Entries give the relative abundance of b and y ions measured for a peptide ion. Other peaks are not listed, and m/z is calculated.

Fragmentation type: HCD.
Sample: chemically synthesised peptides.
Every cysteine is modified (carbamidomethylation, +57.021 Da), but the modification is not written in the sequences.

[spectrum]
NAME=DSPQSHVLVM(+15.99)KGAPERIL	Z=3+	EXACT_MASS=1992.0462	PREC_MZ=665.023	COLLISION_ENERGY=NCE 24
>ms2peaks
683.843 (33) "b13++"
755.441 (100) "y7"
896.001 (33) "y16++"

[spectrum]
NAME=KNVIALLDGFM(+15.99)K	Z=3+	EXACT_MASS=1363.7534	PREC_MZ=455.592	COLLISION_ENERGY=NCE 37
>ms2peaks
147.113 (14) "y1"
243.145 (16) "b2"
294.148 (45) "y2"
342.214 (31) "b3"
441.217 (9) "y3"
455.298 (32) "b4"
498.238 (42) "y4"
526.335 (100) "b5"
613.265 (51) "y5"
639.419 (51) "b6"
726.349 (15) "y6"
839.433 (1) "y7"

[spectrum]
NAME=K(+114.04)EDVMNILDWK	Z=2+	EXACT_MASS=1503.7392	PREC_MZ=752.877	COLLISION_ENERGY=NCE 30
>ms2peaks
147.113 (20) "y1"
333.192 (93) "y2"
372.188 (29) "b2"
416.187 (3) "b6++"
448.219 (43) "y3"
487.215 (24) "b3"
529.271 (4) "b8++"
561.303 (38) "y4"
586.283 (26) "b4"
674.387 (13) "y5"
717.324 (17) "b5"
788.430 (31) "y6"
831.367 (12) "b6"
919.471 (58) "y7"
944.451 (25) "b7"
1018.539 (29) "y8"
1057.535 (15) "b8"
1133.566 (100) "y9"
1172.562 (32) "b9"
1262.609 (28) "y10"
1358.641 (4) "b10"

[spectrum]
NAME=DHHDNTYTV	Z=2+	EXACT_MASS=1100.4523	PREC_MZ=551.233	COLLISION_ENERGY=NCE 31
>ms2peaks
110.071 (10) "imm. H"
118.086 (25) "y1"
219.134 (100) "y2"
253.093 (36) "b2"
310.115 (15) "b5++"
360.638 (40) "b6++"
382.197 (3) "y3"
390.152 (24) "b3"
442.170 (12) "b7++"
492.694 (16) "b8++"
505.179 (20) "b4"
619.222 (29) "b5"
720.270 (79) "b6"
883.333 (29) "b7"
984.381 (6) "b8"